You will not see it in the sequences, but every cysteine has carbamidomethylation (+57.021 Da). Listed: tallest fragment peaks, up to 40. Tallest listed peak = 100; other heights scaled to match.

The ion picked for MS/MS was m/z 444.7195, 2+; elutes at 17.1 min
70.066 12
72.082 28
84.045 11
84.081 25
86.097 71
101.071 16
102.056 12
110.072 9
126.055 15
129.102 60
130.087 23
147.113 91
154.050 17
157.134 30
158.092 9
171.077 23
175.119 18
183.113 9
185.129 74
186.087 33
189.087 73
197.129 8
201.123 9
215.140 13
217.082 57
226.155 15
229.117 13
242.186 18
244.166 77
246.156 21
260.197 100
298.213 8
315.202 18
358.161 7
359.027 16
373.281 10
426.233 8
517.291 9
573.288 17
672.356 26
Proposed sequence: SEVEEAPK
Match confidence: high, 99%
Modified residues: none
Molecular formula: C37H61N9O16
Error: +0.9 ppm
Bond coverage: 5 of 7
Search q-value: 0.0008
Taxon: Caenorhabditis elegans
Precursor neutral mass: 887.424 Da
Peak assignments: 147.11 (y1); 244.17 (y2); 189.09 (a2); 129.10 (y1-H2O); 217.08 (b2); 72.08 (immonium V); 672.36 (y6); 84.08 (immonium K-NH3); 130.09 (y1-NH3); 315.20 (y3); 573.29 (y5); 226.16 (y2-H2O); 70.07 (immonium P); 102.06 (immonium E); 84.05 (immonium E-H2O); 426.23 (y4-H2O); 358.16 (internal-EVE)

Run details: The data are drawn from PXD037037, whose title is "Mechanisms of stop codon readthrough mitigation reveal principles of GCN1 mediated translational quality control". Species in the dataset: Caenorhabditis elegans and Homo sapiens. Digestion: trypsin. Peptides were fragmented with HCD and the spectra were recorded on Q Exactive HF.